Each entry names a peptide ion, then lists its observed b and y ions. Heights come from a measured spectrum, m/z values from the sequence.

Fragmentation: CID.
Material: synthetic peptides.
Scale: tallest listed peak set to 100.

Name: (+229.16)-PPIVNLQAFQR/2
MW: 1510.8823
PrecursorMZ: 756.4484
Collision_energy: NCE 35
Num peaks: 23
303.178 2 y2
327.223 2 b1
424.276 2 b2
438.738 2 y7++
450.246 4 y3
488.272 2 y8++
521.283 10 y4
537.360 33 b3
544.814 2 y9++
593.341 23 y10++
636.428 35 b4
649.342 10 y5
750.471 8 b5
762.426 8 y6
863.555 19 b6
876.469 31 y7
975.537 30 y8
991.614 36 b7
1062.651 36 b8
1088.621 9 y9
1185.674 100 y10
1209.719 20 b9
1337.778 25 b10

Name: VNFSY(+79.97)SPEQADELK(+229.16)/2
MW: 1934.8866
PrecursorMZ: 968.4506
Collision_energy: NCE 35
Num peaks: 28
361.187 3 b3
376.276 17 y1
448.219 4 b4
489.360 6 y2
579.814 1 y8++
618.402 4 y3
623.330 1 y9++
691.249 3 b5
733.429 8 y4
744.845 3 y10++
778.281 5 b6
788.361 6 y11++
804.466 9 y5
861.895 19 y12++
875.333 5 b7
918.916 100 y13++
932.525 16 y6
1004.376 3 b8
1061.568 3 y7
1132.435 2 b9
1158.620 25 y8
1203.472 4 b10
1245.652 22 y9
1318.499 3 b11
1447.541 2 b12
1488.682 2 y10
1560.625 6 b13
1575.714 3 y11

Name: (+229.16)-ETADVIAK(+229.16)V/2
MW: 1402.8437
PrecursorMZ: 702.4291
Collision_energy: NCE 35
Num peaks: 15
359.213 18 b1
460.260 9 b2
475.344 17 y2
531.298 10 b3
546.381 30 y3
643.890 100 b8++
646.325 92 b4
659.465 26 y4
745.393 27 b5
758.534 64 y5
858.477 25 b6
873.561 15 y6
929.514 18 b7
944.598 12 y7
1045.646 24 y8

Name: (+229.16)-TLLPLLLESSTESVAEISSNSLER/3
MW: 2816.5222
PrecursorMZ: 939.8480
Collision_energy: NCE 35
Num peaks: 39
304.162 4 y2
331.218 3 b1
396.696 2 y7++
417.246 6 y3
444.302 8 b2
453.238 1 y8++
504.278 22 y4
517.759 2 y9++
553.278 3 y10++
557.386 25 b3
618.321 23 y5
654.439 2 b4
705.353 55 y6
710.849 5 y13++
761.373 4 y14++
767.523 10 b5
792.385 71 y7
848.405 100 y16++
880.607 17 b6
905.469 26 y8
912.927 16 y17++
993.691 16 b7
1034.511 21 y9
1082.553 4 y20++
1105.548 29 y10
1122.734 12 b8
1131.079 2 y21++
1187.621 2 y22++
1204.617 5 y11
1209.766 7 b9
1244.163 1 y23++
1291.649 6 y12
1296.798 6 b10
1397.845 2 b11
1420.691 1 y13
1526.888 9 b12
1613.920 1 b13
1695.803 2 y16
1712.988 5 b14

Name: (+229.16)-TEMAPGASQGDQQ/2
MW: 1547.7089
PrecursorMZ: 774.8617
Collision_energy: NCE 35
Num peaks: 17
390.162 1 y3
447.183 3 y4
460.260 2 b2
575.242 5 y5
591.301 13 b3
662.338 100 b4
733.311 3 y7
759.391 4 b5
816.412 2 b6
887.385 83 y9
958.422 11 y10
974.481 8 b8
1089.463 1 y11
1102.540 9 b9
1159.562 2 b10
1274.588 4 b11
1402.647 3 b12

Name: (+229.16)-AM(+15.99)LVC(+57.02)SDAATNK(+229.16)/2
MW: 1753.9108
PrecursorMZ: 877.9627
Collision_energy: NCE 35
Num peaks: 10
490.319 14 y2
561.327 14 b3
591.366 14 y3
660.395 29 b4
662.403 14 y4
733.441 100 y5
935.500 14 y7
1022.485 57 b7
1095.530 43 y8
1194.599 29 y9

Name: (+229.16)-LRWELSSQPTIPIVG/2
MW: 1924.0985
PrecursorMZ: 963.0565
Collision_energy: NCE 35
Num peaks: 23
385.245 17 y4
498.329 2 y5
499.355 5 b2
615.346 13 b8++
663.872 3 b9++
685.435 1 b3
696.429 8 y7
714.396 48 b10++
770.938 100 b11++
791.933 41 y14++
814.477 6 b4
819.464 21 b12++
824.488 1 y8
876.006 86 b13++
911.520 9 y9
925.541 71 b14++
927.561 8 b5
1014.593 2 b6
1101.625 3 b7
1229.684 38 b8
1426.758 1 y13
1427.784 4 b10
1540.869 62 b11

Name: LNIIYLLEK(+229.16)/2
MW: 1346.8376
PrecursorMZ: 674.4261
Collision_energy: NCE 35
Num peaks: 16
228.134 5 b2
341.218 9 b3
376.276 100 y1
447.779 8 y5++
454.302 8 b4
504.321 6 y6++
505.318 44 y2
560.863 6 y7++
617.366 13 b5
618.402 82 y3
730.450 17 b6
731.486 22 y4
843.534 16 b7
894.550 22 y5
972.576 48 b8
1007.634 6 y6

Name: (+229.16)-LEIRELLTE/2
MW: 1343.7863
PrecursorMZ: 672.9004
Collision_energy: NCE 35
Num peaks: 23
249.108 14 y2
343.254 56 b1
362.192 2 y3
371.245 19 b4++
380.714 4 y6++
435.766 34 b5++
437.256 1 y7++
472.297 83 b2
475.276 2 y4
492.308 23 b6++
501.777 2 y8++
548.850 46 b7++
585.381 44 b3
599.374 81 b8++
604.319 2 y5
741.482 6 b4
760.420 9 y6
870.525 4 b5
873.504 100 y7
983.609 8 b6
1002.547 28 y8
1096.693 14 b7
1197.740 2 b8

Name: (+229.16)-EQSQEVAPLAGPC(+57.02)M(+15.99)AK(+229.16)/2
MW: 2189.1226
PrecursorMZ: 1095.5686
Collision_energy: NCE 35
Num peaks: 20
376.276 7 y1
487.271 4 b2
702.362 11 b4
831.405 32 b5
851.432 14 y5
908.453 32 y6
916.466 11 y15++
930.473 54 b6
979.490 18 y7
1001.510 100 b7
1189.627 71 y9
1211.647 21 b9
1260.664 36 y10
1282.684 36 b10
1339.706 11 b11
1359.733 11 y11
1488.775 7 y12
1703.866 4 y14
1814.861 7 b15
1831.924 4 y15

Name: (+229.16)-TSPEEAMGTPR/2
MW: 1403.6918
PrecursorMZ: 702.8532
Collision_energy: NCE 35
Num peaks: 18
272.172 10 y2
331.218 29 b1
373.219 2 y3
418.250 35 b2
430.241 6 y4
561.281 10 y5
632.318 100 y6
644.345 40 b4
761.361 29 y7
773.388 56 b5
844.425 29 b6
890.404 2 y8
975.465 19 b7
987.456 58 y9
1032.487 12 b8
1074.488 40 y10
1133.535 25 b9
1230.587 8 b10

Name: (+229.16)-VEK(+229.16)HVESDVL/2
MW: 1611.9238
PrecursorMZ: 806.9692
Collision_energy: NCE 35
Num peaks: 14
458.281 3 b2
526.337 7 b5++
578.332 2 y8++
590.858 17 b6++
634.374 4 b7++
642.854 2 y9++
661.340 1 y6
691.888 100 b8++
741.422 46 b9++
815.539 2 b3
952.598 2 b4
1051.666 1 b5
1155.657 3 y8
1284.700 1 y9

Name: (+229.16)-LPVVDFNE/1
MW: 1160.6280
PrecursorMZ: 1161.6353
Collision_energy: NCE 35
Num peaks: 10
343.254 12 b1
440.307 3 b2
524.199 1 y4
539.375 20 b3
623.267 2 y5
638.444 26 b4
753.471 100 b5
819.388 55 y7
900.539 33 b6
1014.582 33 b7

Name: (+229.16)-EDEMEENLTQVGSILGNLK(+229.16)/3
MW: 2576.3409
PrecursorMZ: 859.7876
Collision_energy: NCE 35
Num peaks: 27
330.716 2 y4++
376.276 43 y1
387.258 2 y5++
474.240 2 b2
489.360 14 y2
565.361 2 y9++
603.282 29 b3
629.390 4 y10++
660.424 100 y4
679.914 12 y11++
734.323 5 b4
736.456 5 y12++
773.508 55 y5
793.477 21 y13++
886.592 7 y6
973.624 7 y7
988.040 20 y16++
992.408 5 b6
1030.646 16 y8
1052.562 4 y17++
1106.451 4 b7
1129.714 4 y9
1219.535 12 b8
1257.773 2 y10
1320.583 7 b9
1448.641 11 b10
1547.710 7 b11